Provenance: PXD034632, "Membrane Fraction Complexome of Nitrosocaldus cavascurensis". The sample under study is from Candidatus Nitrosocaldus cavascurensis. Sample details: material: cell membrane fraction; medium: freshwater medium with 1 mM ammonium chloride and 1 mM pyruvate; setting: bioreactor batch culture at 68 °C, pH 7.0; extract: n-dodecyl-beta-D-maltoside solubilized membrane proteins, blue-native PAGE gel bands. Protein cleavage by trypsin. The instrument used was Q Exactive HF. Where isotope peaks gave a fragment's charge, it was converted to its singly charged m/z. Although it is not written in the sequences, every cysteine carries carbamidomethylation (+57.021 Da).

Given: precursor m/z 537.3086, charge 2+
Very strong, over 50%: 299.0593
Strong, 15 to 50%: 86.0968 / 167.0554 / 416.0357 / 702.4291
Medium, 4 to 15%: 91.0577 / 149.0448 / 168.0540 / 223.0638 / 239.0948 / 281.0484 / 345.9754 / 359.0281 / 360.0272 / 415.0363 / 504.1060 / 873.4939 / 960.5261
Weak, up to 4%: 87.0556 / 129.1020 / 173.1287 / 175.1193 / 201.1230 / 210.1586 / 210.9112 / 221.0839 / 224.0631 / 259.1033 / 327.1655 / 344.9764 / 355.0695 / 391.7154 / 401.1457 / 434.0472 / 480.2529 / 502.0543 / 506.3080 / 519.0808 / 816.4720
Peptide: ISGNPVFALR, very strong
PTMs: none | Elemental formula: C49H80N14O13 | Theoretical neutral mass: 1072.6029 Da | Error: -0.3 ppm | Intensity explained: 22% | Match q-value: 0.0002 | From protein: Putative Surface associated S-layer protein (NCAV_0187, A0A2K5AP30) | Protein positions: 487-496 | Taxon: Candidatus Nitrosocaldus | Residues whose order the peaks leave open: P5-V6, F7-L9
Ion assignments:
702.4291	y(6)+
86.0968	immonium L/I
960.5261	y(9)+
873.4939	y(8)+
201.1230	b(2)+
173.1287	a(2)+
506.3080	y(4)+
259.1033	int SGN
816.4720	y(7)+
175.1193	y(1)+
87.0556	immonium N